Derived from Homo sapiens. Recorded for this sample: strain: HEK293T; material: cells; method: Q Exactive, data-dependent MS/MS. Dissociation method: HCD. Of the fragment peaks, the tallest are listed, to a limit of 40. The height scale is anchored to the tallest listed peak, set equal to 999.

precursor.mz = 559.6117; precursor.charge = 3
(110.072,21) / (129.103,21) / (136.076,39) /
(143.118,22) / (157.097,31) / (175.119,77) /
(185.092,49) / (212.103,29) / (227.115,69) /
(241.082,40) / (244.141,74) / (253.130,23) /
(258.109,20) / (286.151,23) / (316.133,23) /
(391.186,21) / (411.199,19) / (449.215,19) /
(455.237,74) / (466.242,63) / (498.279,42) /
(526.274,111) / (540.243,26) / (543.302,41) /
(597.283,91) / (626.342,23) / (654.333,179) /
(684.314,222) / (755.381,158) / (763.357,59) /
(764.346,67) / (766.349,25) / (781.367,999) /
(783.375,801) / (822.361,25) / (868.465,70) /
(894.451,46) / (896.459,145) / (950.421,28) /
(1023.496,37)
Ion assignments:
y1	175.12
y3	466.24
y4	597.28
y5	684.31
y6	781.37
y6(2+)	391.19
y7	894.45
y8	1023.50
b2	244.14
b4	455.24
b5	526.27
b6	654.33
b7	783.38
b8	896.46
y2-17	286.15
y3-17	449.22
y6-18	763.36
y6-17	764.35
b2-17	227.12
b7-17	766.35
a5	498.28
a6	626.34
a7	755.38
a8	868.47
int. PS-28	157.10
int. PS	185.09
int. PN	212.10
int. QE	258.11
int. PSM	316.13
int. PNAQ	411.20
int. PNAQE	540.24
imm Y	136.08
ID: SRPNAQELPSMYQR
Conf.: 99%
Mods: none; Mass error: +1.9 ppm; Explained intensity: 94%; Bond coverage: 10 of 13; Source protein: Prohibitin-2 (PHB2, Q99623); Residues: 110-123; Taxon: Homo sapiens; Measured neutral mass: 1675.813 Da; Order not fixed by the main ion series: S1-R2, P3-N4, Y12-Q13